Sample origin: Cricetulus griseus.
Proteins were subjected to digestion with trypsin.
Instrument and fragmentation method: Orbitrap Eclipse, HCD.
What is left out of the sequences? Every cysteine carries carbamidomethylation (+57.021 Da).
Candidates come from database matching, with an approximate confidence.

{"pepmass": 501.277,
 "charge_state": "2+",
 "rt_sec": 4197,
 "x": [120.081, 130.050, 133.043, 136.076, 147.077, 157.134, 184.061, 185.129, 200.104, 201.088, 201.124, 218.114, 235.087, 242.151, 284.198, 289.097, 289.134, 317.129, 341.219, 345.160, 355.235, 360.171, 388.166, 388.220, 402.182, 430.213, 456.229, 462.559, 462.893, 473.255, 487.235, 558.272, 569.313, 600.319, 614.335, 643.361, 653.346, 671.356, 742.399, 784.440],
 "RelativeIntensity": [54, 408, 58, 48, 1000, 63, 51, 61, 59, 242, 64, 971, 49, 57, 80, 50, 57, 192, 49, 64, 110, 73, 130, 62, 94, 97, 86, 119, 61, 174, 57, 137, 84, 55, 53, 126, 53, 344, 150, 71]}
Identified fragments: y1 147.08 | y2 218.11 | y4 388.22 | b2 185.13 | b3 345.16 | b4 402.18 | b6 614.34 | b7 671.36 | b8 784.44 | y1-NH3 130.05 | y2-H2O 200.10 | y2-NH3 201.09 | b7-H2O 653.35 | a2 157.13 | a7 643.36 | internal-GIA 242.15 | internal-IGI 284.20 | internal-ACG 289.10 | internal-CGV 317.13 | internal-IGIA 355.24 | internal-ACGV 388.17 | internal-CGVI 430.21 | C(cam) immonium 133.04
Proposed peptides:
1. LACGVIGIAQ (99%)
Chemical formula: C43H76N12O13S
Backbone bonds with an ion: 7 of 9
Source protein: Superoxide dismutase [Cu-Zn] (Sod1, A0A8C2MAH9)
Location: 145-154
Observed mass: 1000.539 Da
Order not fixed by the main ion series: L1-A2, V5-I6